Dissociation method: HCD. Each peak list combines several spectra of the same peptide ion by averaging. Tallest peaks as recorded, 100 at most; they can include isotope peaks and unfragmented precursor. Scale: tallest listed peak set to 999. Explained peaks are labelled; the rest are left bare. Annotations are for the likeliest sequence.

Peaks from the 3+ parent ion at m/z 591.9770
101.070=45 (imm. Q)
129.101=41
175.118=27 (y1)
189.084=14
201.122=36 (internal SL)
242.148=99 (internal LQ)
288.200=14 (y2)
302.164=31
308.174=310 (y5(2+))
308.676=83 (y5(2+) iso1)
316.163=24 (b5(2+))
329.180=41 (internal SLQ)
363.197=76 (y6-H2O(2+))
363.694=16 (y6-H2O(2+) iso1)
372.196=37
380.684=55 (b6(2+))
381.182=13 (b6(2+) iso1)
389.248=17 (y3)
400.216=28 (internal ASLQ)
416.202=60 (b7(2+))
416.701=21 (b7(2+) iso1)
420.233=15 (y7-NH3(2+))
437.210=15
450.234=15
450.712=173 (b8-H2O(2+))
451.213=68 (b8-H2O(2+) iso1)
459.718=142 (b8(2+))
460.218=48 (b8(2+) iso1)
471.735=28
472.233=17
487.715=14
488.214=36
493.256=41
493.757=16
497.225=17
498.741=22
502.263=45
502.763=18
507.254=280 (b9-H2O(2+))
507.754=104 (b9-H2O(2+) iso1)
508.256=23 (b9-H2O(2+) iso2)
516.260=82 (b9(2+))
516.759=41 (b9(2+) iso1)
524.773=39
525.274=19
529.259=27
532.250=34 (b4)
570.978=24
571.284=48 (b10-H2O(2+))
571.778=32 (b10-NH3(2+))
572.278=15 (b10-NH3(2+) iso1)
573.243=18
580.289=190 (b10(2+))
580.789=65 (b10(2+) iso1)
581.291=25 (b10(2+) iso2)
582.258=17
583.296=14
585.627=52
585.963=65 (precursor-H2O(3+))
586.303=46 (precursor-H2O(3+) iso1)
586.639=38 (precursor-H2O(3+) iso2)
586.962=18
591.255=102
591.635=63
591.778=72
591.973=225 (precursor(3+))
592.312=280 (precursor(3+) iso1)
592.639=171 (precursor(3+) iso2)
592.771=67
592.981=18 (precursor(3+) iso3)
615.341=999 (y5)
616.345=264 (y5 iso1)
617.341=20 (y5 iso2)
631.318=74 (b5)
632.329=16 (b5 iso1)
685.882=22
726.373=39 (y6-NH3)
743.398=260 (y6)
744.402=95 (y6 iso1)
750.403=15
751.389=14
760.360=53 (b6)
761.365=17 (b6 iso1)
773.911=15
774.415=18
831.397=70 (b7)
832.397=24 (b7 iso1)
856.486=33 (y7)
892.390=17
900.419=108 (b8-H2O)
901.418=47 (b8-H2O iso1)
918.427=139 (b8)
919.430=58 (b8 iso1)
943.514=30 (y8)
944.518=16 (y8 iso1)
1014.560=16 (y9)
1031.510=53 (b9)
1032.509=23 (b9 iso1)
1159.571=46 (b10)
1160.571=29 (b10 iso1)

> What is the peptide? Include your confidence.
1) KM[Oxidation]QQVEASLQPETLR (confident)